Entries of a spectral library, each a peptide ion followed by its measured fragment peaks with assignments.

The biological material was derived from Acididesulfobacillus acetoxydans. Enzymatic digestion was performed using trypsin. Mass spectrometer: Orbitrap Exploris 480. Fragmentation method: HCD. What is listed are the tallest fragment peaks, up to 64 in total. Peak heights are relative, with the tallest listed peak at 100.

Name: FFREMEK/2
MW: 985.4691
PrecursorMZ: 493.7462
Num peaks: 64
101.071 7
102.056 21 imm. E
104.053 14 imm. M
110.072 25
120.081 85 imm. F
129.103 100 y1-H2O+
130.087 53 y1-NH3+
136.076 9
143.118 10
147.114 57 y1+
157.134 6
159.077 8
173.129 8
175.120 21
187.145 7
199.181 14
217.137 15
230.114 9
233.129 35
234.098 7
235.120 26
240.135 14
244.167 8
258.145 17 y2-H2O+
260.197 15
261.124 7
267.149 16 a2+
318.167 17
342.170 9
381.200 6
437.738 15
451.244 9 b3+
476.221 7
484.736 17 prec-H2O++
496.250 17
513.314 7
514.316 8
515.316 9
519.255 6
552.289 6
580.284 17 b4+
611.277 8
614.388 10
640.844 12
642.375 8
683.331 16
684.322 9
691.370 9
692.338 13 y5+
693.314 10 b5-H2O+
711.331 39 b5+
725.319 42
737.322 9
743.415 18
761.394 33
812.378 44 a6+
822.382 10 y6-NH3+
839.413 24 y6+
840.378 77 b6+
856.498 7
858.380 18
874.472 13
888.394 38
889.379 19
Chance of being right: 0.99

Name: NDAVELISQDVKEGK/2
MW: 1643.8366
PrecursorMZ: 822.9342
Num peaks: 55
101.072 25 imm. Q
104.053 11
110.072 31
120.082 37
129.103 98 y1-H2O+
136.076 53
137.902 10
147.114 24 y1+
157.098 13
159.093 12
173.130 16 IS-CO internal
175.120 27
185.095 12
201.125 25 IS internal
204.136 17 y2+
216.098 13 SQ internal
227.104 11
229.120 15 VE internal
230.079 42 b2+
254.736 12
301.116 100 b3+
313.665 12
333.177 11 y3+
373.191 13
400.185 26 b4+
461.274 18 y4+
529.233 25 b5+
547.287 20
618.336 14
619.340 17
622.328 11
642.314 23 b6+
675.370 13 y6+
687.337 15
708.394 12 y13++
757.419 15
793.850 13
796.729 13
804.435 18
813.955 24
814.401 12
817.422 12
889.491 31
890.460 72 y8+
917.481 15
926.999 26
955.992 14
1003.544 74 y9+
1005.525 14
1048.613 20
1116.626 44 y10+
1237.678 26
1245.681 56 y11+
1344.725 26 y12+
1345.749 18
Chance of being right: 0.99

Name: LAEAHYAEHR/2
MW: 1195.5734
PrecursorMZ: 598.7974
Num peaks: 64
102.056 4 imm. E
110.072 32 imm. H
129.103 14
137.964 4
157.135 25 a2+
175.120 40 y1+
185.129 33 b2+
186.135 4
198.531 3
201.087 5 AE internal
209.105 8 AH internal
227.104 5
258.158 14
272.124 5 AEA internal
295.153 4 y2-NH3+
296.882 4
312.179 42 y2+
314.174 25 b3+
322.156 4
338.148 8 EAH internal
350.697 4
394.217 14
406.696 55 y6++
409.188 4 AEAH internal
441.226 10 y3+
442.215 38 y7++
477.242 5
494.273 16 a5+
495.284 6
497.728 19 y8-H2O++
498.241 10
498.750 12
501.213 5 EAHY internal
506.735 34 y8++
507.261 87
512.260 46 y4+
522.269 20 b5+
534.270 99
542.254 38 y9++
555.313 9
563.807 7
572.243 5
581.270 6
589.305 6
589.791 19 prec-H2O++
590.302 17
610.955 4
675.323 100 y5+
685.332 13 b6+
700.392 6
738.331 4
756.372 8 b7+
812.381 63 y6+
857.417 6 a8+
883.419 31 y7+
885.415 17 b8+
896.539 5
924.530 6
931.491 6
932.490 6
1012.462 23 y8+
1013.486 19
1022.481 5 b9+
1083.507 6 y9+
Chance of being right: 0.99